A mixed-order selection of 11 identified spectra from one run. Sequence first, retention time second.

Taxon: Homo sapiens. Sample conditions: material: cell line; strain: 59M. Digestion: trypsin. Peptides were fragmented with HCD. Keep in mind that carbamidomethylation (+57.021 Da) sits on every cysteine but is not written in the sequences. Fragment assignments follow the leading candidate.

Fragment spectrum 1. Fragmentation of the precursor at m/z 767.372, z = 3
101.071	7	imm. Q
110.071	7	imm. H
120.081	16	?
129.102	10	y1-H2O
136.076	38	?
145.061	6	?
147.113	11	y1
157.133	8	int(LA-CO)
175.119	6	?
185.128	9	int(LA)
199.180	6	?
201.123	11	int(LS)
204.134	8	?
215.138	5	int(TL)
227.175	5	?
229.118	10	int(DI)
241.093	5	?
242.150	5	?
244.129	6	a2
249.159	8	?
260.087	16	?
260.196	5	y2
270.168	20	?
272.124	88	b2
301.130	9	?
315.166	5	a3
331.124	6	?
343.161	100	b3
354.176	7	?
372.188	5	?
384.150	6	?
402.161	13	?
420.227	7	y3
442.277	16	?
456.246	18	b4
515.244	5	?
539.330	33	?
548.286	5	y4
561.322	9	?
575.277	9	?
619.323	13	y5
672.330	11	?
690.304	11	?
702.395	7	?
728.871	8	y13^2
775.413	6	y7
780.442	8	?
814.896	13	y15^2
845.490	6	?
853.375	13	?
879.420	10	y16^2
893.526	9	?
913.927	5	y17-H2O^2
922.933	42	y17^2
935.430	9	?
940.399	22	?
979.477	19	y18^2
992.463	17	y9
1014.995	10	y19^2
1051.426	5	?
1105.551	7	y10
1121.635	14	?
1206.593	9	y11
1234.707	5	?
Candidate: [+43.0058]-DLALSEGDIHTLGCGVAQCLK
Confidence in the match: near certain, 99%
Recorded at 214.4 min

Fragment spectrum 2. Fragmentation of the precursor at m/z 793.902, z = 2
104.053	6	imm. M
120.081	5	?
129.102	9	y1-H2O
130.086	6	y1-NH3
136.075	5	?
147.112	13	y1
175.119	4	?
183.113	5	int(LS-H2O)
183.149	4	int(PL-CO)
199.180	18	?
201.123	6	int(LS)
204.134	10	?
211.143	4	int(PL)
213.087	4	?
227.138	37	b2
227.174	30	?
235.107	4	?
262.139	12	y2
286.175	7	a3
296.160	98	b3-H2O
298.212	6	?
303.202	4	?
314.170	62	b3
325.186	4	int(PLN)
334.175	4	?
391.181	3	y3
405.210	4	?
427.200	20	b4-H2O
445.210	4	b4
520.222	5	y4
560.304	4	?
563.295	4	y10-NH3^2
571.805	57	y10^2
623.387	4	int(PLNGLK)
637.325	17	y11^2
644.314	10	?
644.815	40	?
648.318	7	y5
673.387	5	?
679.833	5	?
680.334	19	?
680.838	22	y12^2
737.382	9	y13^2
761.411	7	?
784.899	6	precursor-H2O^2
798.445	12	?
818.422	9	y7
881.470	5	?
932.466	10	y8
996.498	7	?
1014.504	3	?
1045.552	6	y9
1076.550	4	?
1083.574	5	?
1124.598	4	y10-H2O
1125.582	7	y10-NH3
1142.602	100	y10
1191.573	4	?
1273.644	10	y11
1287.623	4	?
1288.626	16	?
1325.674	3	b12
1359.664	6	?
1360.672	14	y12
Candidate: [+42.0106]-ALSMPLNGLKEEDK
Confidence in the match: very likely, 90%
Likely also present: LLAPDCEIIQEVGK, charge 2, m/z 792.92; its peaks: y2 204.134 | b2 227.174 | b3 298.212 | y3 303.202 | y5 560.304 | y6 673.387 | y11 1287.623
Recorded at 186.5 min

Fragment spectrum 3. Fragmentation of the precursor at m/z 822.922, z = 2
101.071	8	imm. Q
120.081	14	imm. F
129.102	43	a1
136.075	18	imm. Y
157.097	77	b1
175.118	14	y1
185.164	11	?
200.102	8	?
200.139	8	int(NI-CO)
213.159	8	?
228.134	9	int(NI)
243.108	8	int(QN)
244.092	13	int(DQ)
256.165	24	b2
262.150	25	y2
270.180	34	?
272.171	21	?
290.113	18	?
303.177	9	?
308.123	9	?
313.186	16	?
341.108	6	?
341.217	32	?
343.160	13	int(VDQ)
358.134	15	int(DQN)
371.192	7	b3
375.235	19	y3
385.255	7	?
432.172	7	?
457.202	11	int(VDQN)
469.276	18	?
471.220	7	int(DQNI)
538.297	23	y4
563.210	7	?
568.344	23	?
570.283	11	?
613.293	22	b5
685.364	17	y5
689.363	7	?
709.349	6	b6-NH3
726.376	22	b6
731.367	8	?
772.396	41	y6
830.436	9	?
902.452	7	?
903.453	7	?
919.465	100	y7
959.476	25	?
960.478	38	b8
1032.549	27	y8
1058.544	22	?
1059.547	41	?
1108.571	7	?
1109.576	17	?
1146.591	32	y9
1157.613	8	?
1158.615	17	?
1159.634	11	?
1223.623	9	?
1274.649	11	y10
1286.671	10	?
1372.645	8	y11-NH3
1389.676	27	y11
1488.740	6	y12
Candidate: [+43.0058]-LVDQNIFSFYLSR
Confidence in the match: near certain, 99%
Recorded at 250.9 min

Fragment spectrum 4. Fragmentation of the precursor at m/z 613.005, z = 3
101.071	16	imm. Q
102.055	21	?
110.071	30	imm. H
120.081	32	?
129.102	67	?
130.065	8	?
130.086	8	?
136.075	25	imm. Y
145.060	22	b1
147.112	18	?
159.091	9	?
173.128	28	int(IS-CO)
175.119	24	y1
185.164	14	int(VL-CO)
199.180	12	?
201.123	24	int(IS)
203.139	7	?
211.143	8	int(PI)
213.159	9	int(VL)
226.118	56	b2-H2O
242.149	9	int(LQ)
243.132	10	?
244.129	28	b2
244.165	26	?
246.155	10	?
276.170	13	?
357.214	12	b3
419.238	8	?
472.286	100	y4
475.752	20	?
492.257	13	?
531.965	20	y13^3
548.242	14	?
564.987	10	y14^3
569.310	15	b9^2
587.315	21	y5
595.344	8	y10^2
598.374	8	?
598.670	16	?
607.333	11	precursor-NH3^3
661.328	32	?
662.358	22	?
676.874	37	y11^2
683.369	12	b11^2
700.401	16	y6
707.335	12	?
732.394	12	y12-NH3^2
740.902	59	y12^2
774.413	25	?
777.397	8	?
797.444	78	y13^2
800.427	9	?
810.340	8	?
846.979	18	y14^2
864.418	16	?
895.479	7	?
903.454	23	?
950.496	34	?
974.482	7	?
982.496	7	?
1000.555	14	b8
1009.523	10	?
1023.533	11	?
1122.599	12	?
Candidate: [+43.0058]-TVLQYRPVHIDPISR
Confidence in the match: near certain, 99%
Recorded at 179.9 min

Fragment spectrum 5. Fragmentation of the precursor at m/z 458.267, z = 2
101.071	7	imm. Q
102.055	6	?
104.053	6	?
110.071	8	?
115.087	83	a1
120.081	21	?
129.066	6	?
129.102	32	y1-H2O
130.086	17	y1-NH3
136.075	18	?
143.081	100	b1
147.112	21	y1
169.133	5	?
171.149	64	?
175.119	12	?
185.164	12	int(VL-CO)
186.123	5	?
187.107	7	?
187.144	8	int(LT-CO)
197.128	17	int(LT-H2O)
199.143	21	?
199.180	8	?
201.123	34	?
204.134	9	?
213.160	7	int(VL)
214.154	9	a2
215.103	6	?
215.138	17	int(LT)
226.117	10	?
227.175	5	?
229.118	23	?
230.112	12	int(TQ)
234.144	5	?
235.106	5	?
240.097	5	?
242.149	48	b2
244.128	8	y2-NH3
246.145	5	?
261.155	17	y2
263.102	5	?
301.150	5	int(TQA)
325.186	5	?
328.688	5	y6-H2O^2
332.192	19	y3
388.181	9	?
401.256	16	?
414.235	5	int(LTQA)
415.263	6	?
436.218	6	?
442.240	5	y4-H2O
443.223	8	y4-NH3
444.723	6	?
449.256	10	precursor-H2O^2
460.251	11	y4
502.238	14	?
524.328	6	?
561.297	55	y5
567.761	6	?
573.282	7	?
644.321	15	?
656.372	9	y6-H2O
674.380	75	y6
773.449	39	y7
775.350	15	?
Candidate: [+43.0058]-VVLTQANK
Confidence in the match: near certain, 99%
Recorded at 104.0 min

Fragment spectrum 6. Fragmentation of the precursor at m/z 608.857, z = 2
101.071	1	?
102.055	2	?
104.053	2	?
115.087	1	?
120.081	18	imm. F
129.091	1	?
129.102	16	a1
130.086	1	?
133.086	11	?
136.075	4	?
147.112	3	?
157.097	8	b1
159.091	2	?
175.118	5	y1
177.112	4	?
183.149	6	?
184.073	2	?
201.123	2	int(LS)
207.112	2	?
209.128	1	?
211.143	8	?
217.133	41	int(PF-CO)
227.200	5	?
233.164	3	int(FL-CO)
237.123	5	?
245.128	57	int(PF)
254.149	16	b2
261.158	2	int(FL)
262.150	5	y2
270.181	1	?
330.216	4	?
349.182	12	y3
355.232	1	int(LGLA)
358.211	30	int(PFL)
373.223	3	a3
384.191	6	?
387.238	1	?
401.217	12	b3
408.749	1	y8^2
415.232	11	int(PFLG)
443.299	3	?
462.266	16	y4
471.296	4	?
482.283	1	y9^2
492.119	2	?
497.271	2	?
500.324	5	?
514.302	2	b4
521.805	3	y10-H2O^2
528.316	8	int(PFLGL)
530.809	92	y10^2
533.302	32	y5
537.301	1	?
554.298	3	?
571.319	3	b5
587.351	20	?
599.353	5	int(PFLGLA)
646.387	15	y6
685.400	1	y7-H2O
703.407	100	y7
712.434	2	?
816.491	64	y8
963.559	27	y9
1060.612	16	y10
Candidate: [+43.0058]-LPFLGLALSSR
Confidence in the match: near certain, 99%
Recorded at 254.2 min

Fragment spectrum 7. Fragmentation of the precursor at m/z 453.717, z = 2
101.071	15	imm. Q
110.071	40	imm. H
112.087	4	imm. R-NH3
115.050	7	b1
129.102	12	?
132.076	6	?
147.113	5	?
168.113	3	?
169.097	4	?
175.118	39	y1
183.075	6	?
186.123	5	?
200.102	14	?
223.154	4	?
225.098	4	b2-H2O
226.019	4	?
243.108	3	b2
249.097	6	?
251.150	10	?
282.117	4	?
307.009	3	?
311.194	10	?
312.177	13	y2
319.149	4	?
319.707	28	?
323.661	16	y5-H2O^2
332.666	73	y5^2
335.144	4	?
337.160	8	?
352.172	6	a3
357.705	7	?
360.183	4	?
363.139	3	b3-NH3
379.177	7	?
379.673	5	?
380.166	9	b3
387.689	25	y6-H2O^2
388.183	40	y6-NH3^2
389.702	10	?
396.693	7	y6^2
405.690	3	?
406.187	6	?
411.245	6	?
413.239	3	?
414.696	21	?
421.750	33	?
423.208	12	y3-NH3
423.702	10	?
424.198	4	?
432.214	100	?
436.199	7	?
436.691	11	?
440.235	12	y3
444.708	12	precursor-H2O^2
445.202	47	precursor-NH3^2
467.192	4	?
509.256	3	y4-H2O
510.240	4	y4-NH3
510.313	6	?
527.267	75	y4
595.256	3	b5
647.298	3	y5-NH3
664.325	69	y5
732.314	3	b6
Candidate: [+43.0058]-AQHSQHR
Confidence in the match: near certain, 99%
Recorded at 1.9 min

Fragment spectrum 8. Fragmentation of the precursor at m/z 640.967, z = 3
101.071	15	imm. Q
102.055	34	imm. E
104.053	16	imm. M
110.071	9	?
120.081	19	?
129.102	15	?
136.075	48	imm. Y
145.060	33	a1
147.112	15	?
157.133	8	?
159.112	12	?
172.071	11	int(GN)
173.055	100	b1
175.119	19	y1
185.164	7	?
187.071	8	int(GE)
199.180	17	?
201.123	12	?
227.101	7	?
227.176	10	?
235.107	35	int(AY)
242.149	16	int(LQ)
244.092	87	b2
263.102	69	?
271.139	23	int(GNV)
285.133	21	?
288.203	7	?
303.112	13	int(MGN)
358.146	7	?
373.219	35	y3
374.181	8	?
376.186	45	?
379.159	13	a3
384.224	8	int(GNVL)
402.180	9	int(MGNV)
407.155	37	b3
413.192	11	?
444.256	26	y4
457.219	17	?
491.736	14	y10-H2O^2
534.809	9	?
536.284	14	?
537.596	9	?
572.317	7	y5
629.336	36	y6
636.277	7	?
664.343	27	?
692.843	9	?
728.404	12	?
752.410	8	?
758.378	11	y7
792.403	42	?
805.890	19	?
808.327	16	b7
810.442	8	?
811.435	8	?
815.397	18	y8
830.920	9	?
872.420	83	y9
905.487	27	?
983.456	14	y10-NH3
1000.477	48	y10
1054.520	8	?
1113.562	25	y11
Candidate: [+43.0058]-EAYMGNVLQGGEGQAPTR
Confidence in the match: near certain, 99%
Recorded at 171.5 min

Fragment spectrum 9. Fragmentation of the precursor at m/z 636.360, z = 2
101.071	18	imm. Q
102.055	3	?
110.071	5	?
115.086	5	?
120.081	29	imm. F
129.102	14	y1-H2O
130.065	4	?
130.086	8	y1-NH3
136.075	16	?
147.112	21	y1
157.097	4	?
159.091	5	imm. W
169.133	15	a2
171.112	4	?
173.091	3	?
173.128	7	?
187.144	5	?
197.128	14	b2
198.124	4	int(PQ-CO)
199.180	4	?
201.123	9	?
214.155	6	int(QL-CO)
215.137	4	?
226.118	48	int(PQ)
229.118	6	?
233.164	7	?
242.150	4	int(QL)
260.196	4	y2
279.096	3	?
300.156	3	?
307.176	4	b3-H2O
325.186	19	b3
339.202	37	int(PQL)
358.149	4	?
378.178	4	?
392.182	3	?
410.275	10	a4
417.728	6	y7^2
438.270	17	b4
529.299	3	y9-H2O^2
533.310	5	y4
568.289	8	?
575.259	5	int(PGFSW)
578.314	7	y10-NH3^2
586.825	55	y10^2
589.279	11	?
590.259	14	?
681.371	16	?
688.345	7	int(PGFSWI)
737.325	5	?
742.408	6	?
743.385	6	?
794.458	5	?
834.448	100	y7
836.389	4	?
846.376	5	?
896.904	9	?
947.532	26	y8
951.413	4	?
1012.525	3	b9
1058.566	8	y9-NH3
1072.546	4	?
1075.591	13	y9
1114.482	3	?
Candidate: VPQLPGFSWIK
Confidence in the match: near certain, 99%
Recorded at 226.8 min

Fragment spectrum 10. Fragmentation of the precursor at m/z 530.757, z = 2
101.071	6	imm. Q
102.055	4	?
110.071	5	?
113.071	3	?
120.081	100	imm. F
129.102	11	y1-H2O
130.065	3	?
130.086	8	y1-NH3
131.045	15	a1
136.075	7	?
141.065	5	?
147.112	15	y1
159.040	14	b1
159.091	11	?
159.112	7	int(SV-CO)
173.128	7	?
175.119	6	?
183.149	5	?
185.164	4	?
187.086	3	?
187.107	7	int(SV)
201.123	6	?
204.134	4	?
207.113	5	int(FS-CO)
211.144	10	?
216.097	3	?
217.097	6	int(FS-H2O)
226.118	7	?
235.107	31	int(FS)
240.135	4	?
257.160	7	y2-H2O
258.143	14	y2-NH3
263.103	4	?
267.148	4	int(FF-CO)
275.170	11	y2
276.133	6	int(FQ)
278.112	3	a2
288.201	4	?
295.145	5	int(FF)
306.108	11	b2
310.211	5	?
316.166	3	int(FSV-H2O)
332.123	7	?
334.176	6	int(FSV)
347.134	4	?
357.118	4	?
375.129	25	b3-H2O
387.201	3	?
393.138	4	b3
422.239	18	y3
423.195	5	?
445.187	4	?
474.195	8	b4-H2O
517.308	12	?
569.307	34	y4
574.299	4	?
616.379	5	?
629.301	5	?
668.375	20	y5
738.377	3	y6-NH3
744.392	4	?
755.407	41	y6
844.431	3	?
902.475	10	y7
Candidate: [+43.0058]-DFSVFFQK
Confidence in the match: near certain, 99%
Recorded at 229.8 min

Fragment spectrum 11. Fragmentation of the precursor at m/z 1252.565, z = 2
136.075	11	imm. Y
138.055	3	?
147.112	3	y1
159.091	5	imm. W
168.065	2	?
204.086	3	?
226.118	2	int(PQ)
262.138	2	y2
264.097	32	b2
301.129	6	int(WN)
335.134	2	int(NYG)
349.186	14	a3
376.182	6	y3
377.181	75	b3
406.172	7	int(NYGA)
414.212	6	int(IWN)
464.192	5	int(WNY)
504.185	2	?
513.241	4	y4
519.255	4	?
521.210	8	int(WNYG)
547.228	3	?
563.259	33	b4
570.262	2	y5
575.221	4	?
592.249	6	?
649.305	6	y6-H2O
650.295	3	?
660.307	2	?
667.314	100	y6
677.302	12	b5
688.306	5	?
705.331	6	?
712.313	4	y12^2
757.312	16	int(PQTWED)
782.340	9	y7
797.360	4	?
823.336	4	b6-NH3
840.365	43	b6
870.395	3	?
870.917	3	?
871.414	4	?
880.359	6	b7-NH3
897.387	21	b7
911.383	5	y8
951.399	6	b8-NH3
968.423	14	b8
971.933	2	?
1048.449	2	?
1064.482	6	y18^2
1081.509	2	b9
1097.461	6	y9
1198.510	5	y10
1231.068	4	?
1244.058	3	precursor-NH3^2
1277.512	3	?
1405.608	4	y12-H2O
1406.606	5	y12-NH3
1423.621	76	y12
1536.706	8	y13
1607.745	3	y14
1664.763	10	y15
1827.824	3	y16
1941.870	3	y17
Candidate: [+43.0058]-GYIWNYGAIPQTWEDPGHNDK
Confidence in the match: near certain, 99%
Recorded at 228.7 min